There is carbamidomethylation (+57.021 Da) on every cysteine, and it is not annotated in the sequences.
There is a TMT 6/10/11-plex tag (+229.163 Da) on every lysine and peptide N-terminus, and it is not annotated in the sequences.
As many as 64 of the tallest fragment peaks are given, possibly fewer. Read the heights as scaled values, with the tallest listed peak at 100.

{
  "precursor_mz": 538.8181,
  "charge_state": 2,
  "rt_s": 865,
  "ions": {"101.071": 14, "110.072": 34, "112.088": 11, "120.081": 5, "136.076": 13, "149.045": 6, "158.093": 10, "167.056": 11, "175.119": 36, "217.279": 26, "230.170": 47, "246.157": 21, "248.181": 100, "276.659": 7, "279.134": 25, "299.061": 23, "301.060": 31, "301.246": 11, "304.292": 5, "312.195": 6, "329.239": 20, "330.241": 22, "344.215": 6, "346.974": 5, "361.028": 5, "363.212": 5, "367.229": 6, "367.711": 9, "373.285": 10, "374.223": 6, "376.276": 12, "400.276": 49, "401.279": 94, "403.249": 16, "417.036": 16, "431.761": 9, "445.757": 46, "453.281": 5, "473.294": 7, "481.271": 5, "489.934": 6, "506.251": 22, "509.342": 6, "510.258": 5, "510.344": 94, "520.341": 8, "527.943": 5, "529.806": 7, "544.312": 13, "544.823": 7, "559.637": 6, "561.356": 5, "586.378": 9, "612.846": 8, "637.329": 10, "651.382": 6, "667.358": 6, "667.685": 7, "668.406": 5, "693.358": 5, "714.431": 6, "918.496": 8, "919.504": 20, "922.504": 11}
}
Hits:
  SGVIQSTR, 90%
Chemical formula: C42[13C]4H82N13[15N]O15; Theoretical neutral mass: 1075.6189 Da; Precursor mass error: +2.6 ppm; Bonds covered: 5 of 7; Taxon: Rattus norvegicus; Precursor neutral mass: 1075.622 Da; Order taken from the database: S1-G2, S6-T7
Fragment ions: {"y1": 175.119, "b2": 374.223, "b3": 473.294, "b4": 586.378, "b5": 714.431, "y1-NH3": 158.093, "parent-H2O^2": 529.806, "Q immonium": 101.071, "R-NH3 immonium": 112.088, "tag ion": 230.170}

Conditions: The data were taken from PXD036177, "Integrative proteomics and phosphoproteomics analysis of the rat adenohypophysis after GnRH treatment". The material is from Rattus norvegicus. Conditions of this sample: material: adenohypophysis; multiplexed conditions: negative control and GnRH (gonadorelin) treated. The digestion used trypsin. Spectra were acquired by HCD fragmentation; the instrument was Q Exactive HF.